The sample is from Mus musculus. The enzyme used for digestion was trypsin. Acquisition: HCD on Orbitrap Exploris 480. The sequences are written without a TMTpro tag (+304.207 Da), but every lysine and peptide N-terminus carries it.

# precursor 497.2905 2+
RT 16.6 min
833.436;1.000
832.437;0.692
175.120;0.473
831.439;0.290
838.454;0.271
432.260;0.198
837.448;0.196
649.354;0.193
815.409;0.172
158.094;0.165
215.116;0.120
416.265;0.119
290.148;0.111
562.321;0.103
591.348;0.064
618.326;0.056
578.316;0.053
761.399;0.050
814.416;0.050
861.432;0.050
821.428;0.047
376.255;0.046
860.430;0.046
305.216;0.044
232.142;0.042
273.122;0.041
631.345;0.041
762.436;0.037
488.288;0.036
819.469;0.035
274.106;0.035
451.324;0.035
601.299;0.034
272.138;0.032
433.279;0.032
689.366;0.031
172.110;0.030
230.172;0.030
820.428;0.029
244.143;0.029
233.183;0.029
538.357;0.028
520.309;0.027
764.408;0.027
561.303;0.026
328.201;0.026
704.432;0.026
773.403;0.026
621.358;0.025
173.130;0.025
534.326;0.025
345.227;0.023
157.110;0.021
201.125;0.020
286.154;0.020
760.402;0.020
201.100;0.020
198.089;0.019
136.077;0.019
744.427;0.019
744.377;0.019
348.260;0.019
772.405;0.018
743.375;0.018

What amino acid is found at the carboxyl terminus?
R = arginine.

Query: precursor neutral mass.
Taking the proton mass 1.00728 off the m/z and then multiplying by 2 gives 992.566 Da.

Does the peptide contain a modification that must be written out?
No, nothing to report.

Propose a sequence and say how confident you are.
#1 AGESLGR: very high

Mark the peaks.
- 175.120: y1
- 432.260: y4
- 649.354: b4
- 158.094: y1-NH3
- 215.116: y2-NH3
- 562.321: b3
- 618.326: y6
- 376.255: b1
- 305.216: whole tag
- 232.142: y2
- 631.345: b4-H2O
- 762.436: b5
- 488.288: p-H2O++
- 274.106: GES internal
- 601.299: y6-NH3
- 433.279: b2
- 561.303: y5
- 328.201: y3-NH3
- 621.358: a4
- 534.326: a3
- 345.227: y3
- 157.110: y1-H2O
- 744.427: b5-H2O
- 348.260: a1

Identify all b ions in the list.
b1, b2, b3, b4 and b5.

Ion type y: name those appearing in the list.
y1, y2, y3, y4, y5 and y6.